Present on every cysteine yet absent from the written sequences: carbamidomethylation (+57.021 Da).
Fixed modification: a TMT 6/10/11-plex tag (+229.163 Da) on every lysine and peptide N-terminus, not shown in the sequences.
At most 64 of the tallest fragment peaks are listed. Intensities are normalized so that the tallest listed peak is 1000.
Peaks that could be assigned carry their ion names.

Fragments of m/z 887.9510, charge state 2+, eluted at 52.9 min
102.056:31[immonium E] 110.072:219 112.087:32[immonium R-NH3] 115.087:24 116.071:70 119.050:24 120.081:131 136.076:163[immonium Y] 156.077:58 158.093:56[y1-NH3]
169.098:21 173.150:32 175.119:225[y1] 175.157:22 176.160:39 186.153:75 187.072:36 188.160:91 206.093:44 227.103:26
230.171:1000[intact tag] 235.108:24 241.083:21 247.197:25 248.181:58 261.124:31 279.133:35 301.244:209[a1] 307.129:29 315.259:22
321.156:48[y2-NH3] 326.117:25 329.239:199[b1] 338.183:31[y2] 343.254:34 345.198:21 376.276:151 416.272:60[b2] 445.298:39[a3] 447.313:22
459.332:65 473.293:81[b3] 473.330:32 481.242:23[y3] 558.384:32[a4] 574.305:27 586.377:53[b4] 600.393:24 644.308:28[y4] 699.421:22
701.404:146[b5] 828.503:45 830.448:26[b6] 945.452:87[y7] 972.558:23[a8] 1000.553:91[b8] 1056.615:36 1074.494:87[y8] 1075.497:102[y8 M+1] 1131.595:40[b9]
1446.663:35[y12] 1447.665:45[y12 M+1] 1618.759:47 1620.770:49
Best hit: VSGLDEGLMYE[Methyl]YR
Confidence: 90%
Calculated monoisotopic mass: 1773.8810 Da; Intensity explained: 63%; From protein: Titin (Ttn, A2ASS6); Protein's organism: Mus musculus; Precursor neutral mass: 1773.887 Da; Stretches of unproven order: G7-L8

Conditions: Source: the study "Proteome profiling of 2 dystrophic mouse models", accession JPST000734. The origin of the sample is Mus musculus. Conditions of this sample: strain: C57BL/6 background; material: tibialis anterior muscle; health: mixed: healthy and Duchenne muscular dystrophy models; multiplexed genotypes: wild type, mdx, mdx52 (3 mice each); fraction: IEF fraction 36. Enzyme used for proteolysis: trypsin. Note that the data were acquired on Q Exactive with HCD fragmentation.